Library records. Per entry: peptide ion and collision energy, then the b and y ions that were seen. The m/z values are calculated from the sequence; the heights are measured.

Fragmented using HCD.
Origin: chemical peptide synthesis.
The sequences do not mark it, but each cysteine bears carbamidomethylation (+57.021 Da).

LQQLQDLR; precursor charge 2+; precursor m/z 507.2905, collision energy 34
175.119 65 y1
242.150 67 b2
288.203 79 y2
370.208 20 b3
403.230 19 y3
450.749 7 y7^2
531.289 30 y4
644.373 46 y5
772.431 100 y6
900.490 9 y7

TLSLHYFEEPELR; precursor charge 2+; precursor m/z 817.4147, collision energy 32
175.119 13 y1
215.139 21 b2
288.203 34 y2
302.171 23 b3
415.255 1 b4
417.246 1 y3
514.298 42 y4
541.761 1 y8^2
552.314 21 b5
610.291 45 y9^2
643.341 24 y5
666.833 5 y10^2
710.349 16 y11^2
715.377 12 b6
766.891 4 y12^2
772.384 19 y6
862.446 4 b7
919.452 71 y7
991.488 4 b8
1082.515 100 y8
1120.531 8 b9
1217.584 1 b10
1219.574 43 y9
1332.658 4 y10
1346.626 3 b11
1419.690 12 y11
1459.710 1 b12

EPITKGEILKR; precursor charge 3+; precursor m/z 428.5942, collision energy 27
152.111 1 y2^2
175.119 13 y1
208.653 9 y3^2
227.103 1 b2
265.195 18 y4^2
303.214 24 y2
313.679 1 b6^2
329.716 1 y5^2
358.227 24 y6^2
378.200 1 b7^2
416.298 50 y3
422.274 46 y7^2
472.798 100 y8^2
529.340 34 y9^2
555.332 1 b10^2
577.866 3 y10^2
626.351 1 b6
658.425 2 y5
715.446 21 y6
755.393 1 b7
843.541 3 y7
944.589 1 y8

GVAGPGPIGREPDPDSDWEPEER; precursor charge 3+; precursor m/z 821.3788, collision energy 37
157.097 45 b2
175.119 38 y1
228.134 14 b3
265.632 6 y4^2
285.156 8 b4
304.162 45 y2
382.208 1 b5
433.204 4 y3
439.230 3 b6
530.257 100 y4
536.283 2 b7
630.262 4 y10^2
649.367 1 b8
659.299 17 y5
845.379 47 y6
862.489 1 b10
878.874 1 y14^2
902.418 2 b18^2
907.385 9 y15^2
960.406 8 y7
963.927 3 y16^2
991.532 1 b11
1012.453 12 y17^2
1040.964 15 y18^2
1047.438 27 y8
1089.490 9 y19^2
1118.001 5 y20^2
1153.520 4 y21^2
1162.465 6 y9
1203.612 5 b13
1259.517 45 y10
1374.544 1 y11
1471.597 4 y12
1600.640 1 y13

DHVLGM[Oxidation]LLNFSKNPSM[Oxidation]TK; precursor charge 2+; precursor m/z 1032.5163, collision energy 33
147.113 10 y1
253.093 100 b2
352.162 97 b3
465.246 23 b4
522.267 10 b5
579.281 27 y5
669.302 18 b6
693.324 9 y6
782.387 16 b7
895.471 14 b8
906.473 8 y16^2
908.451 14 y8
975.003 7 y17^2
1055.519 15 y9
1169.562 13 y10
1282.646 11 y11
1395.730 8 y12
1485.752 9 b13
1599.787 9 y14

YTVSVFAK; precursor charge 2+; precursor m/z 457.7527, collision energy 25
147.113 3 y1
218.150 4 y2
265.118 38 b2
325.697 2 y6^2
364.187 1 b3
365.218 7 y3
376.221 1 y7^2
451.219 1 b4
464.287 5 y4
551.319 37 y5
650.387 100 y6
751.435 42 y7